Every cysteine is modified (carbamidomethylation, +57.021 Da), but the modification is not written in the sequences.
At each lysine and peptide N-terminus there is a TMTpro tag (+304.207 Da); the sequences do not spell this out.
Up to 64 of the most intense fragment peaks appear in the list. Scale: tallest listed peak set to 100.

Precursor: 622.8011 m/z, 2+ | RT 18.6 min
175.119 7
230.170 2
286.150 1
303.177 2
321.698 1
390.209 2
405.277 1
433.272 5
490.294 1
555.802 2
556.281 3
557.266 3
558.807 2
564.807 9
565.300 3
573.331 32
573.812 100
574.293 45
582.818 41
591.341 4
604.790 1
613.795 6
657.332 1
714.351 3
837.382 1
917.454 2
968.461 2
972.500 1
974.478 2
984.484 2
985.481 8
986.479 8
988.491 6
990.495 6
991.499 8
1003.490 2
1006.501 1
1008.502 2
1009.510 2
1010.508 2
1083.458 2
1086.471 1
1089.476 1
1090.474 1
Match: QGT(+79.97)PSSQR
Chance of being right: 99%
Modified residues: phosphorylation on T3
Chemical formula: C41[13C]7H83N14[15N]2O20P
Calculated mass: 1243.5883 Da
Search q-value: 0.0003
Taxon: Homo sapiens
Neutral mass: 1243.588 Da
Fragment ions: 175.119 y1, 303.177 y2, 390.209 y3, 574.293 y5, 433.272 b1, 490.294 b2, 286.150 y2-17, 556.281 y5-18, 557.266 y5-17, 657.332 y6-98, 714.351 y7-98, 573.331 b3-98, 837.382 b5-18, 972.500 b7-98, 405.277 a1, 573.812 p-98^2+, 613.795 p-18^2+

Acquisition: Species of origin: Homo sapiens. Experimental condition: run type: fraction series; extract: Fe-NTA phosphopeptide enrichment; fraction: 7. Protease used: trypsin. Instrument: Orbitrap Ascend; fragmentation: HCD.